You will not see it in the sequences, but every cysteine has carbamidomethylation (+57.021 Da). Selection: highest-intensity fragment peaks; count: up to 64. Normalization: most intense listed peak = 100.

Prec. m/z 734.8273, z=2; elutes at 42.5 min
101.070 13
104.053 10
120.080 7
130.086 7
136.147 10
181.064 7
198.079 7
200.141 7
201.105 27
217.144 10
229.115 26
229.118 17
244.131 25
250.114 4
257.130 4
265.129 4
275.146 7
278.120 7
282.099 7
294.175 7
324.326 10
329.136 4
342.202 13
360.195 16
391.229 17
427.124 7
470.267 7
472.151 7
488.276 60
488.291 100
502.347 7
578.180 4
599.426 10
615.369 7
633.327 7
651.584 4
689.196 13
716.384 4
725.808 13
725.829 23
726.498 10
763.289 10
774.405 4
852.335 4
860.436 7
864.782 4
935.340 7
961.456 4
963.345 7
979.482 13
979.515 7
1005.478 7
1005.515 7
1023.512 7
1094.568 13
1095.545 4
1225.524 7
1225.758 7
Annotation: y2 (294.175), y3 (391.229), y4 (488.291), y8 (979.482), y10 (1225.524), y1-NH3 (130.086), y4-H2O (470.267), y8-H2O (961.456), b4-H2O (472.151), b6-NH3 (689.196), b8-H2O (963.345), a1 (101.070), parent-H2O^2 (725.829), imm M (104.053), imm F (120.080)
Candidate: QDMDDTFQPPFK - 90%
Mods: none
Chemical formula: C65H93N15O22S
Calculated mass: 1467.6340 Da
Mass error: +4.1 ppm
Intensity explained: 36%
Observed mass: 1467.640 Da
Order taken from the database: Q1-D2, M3-D4, D5-Q8, F11-K12

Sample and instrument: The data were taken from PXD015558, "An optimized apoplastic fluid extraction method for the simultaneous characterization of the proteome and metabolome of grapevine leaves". organism=Vitis vinifera. Sample details: material: leaf apoplastic fluid; extract: apoplastic proteins, methanol/ammonium acetate precipitated, in-gel trypsin digest. Enzyme: trypsin. Measurements were performed with TripleTOF 6600 as the instrument.